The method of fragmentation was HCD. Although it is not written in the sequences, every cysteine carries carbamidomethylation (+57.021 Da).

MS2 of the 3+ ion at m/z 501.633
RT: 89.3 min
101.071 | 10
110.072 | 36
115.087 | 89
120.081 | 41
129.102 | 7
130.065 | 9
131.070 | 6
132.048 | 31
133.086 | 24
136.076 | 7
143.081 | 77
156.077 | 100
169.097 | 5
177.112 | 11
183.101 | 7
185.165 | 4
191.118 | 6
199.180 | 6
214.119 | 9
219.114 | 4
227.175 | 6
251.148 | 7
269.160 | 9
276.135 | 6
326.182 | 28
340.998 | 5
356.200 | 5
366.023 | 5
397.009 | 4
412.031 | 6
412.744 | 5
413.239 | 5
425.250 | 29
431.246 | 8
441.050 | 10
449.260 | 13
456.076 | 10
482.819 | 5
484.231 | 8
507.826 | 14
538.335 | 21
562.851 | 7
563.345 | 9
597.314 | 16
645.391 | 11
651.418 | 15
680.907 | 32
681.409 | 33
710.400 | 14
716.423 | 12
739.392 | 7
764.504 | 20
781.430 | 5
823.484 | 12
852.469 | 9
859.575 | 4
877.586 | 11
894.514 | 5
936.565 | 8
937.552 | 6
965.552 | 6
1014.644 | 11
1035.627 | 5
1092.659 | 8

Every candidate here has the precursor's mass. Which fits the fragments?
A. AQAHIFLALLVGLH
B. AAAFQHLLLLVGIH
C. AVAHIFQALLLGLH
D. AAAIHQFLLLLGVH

Answer: B

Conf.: 99%
Peak annotations: 101.071 = imm(Q); 110.072 = imm(H); 115.087 = a2; 120.081 = imm(F); 143.081 = b2; 156.077 = y1; 191.118 = internal-AF-CO; 199.180 = internal-LL-CO; 214.119 = b3; 219.114 = internal-AF; 227.175 = internal-LL; 251.148 = y2-H2O; 269.160 = y2; 276.135 = internal-FQ; 326.182 = y3; 425.250 = y4; 484.231 = internal-AFQH; 507.826 = y9^2+; 538.335 = y5; 563.345 = y10-NH3^2+; 645.391 = y11^2+; 651.418 = y6; 680.907 = y12^2+; 681.409 = y12^2+ iso1; 716.423 = y13^2+; 739.392 = b7; 764.504 = y7; 852.469 = b8; 877.586 = y8; 965.552 = b9; 1014.644 = y9